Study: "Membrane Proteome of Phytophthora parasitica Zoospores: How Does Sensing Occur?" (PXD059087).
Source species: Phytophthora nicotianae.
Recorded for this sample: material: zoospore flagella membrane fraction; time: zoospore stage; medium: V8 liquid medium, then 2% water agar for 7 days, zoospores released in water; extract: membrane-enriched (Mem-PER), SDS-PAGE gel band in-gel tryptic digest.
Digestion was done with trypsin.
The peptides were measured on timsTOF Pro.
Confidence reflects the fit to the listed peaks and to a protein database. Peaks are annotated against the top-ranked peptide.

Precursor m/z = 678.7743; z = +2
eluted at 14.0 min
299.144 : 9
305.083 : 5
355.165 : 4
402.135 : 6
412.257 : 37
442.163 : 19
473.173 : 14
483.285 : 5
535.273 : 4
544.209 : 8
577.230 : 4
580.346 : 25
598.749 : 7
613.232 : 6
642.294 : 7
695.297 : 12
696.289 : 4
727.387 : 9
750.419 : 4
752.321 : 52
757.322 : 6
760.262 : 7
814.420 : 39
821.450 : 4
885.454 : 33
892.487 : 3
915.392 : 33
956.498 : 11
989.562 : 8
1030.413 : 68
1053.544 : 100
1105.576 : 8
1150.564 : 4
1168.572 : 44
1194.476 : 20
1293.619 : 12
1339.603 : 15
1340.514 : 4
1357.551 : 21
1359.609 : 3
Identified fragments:
- a2, 299.144
- b3, 442.163
- y4, 535.273
- y5, 695.297
- y6, 752.321
- y7, 915.392
- y8, 1030.413
Candidate: YYDYGC(cam)SC(cam)VR(me)
Conf.: 85%
Runners-up: something else, probability 15%
Mods: carbamidomethylation on C6, carbamidomethylation on C8 and methylation on R10
Mass error: +4.9 ppm
Bonds covered: 5 of 9
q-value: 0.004